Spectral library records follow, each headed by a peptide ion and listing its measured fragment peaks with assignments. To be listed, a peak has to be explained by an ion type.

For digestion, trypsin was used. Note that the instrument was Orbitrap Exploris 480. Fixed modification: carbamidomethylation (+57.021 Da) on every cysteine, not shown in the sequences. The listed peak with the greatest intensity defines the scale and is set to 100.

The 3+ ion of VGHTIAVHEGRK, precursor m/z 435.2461
110.071 100 immonium H
129.102 70 a(2)
130.086 13 y(1)-NH3
147.113 22 y(1)
195.088 17 int(GH)
209.140 28 int(VH-CO)
237.135 16 int(VH)
305.161 29 y(5)-NH3^2
360.236 12 y(3)
489.278 30 y(4)
626.339 46 y(5)
796.439 17 y(7)
1010.571 36 y(9)
1129.620 38 y(10)-H2O
1147.632 36 y(10)
1186.644 31 y(11)-H2O
1204.651 30 y(11)
Probability: 99%

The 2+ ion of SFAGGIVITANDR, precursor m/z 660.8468
120.081 6 immonium F
175.119 10 y(1)
186.087 2 int(AN)
207.113 46 a(2)
228.135 2 int(GGI)
235.108 25 b(2)
273.120 2 y(2)-NH3
288.134 3 b(3)-H2O
299.172 5 int(AGGI)
306.145 5 b(3)
327.203 2 int(GGIV)
345.156 2 b(4)-H2O
363.167 2 b(4)
387.164 2 y(3)-NH3
392.193 4 a(5)
402.177 14 b(5)-H2O
404.189 2 y(3)
420.188 7 b(5)
475.226 8 y(4)
505.277 8 a(6)
515.261 5 b(6)-H2O
533.273 4 b(6)
559.246 2 y(5)-NH3
576.273 32 y(5)
614.325 2 b(7)-H2O
672.331 2 y(6)-NH3
689.357 54 y(6)
771.404 2 y(7)-NH3
788.425 100 y(7)
901.510 16 y(8)
958.531 26 y(9)
1015.552 67 y(10)
1086.589 59 y(11)
Probability: 99%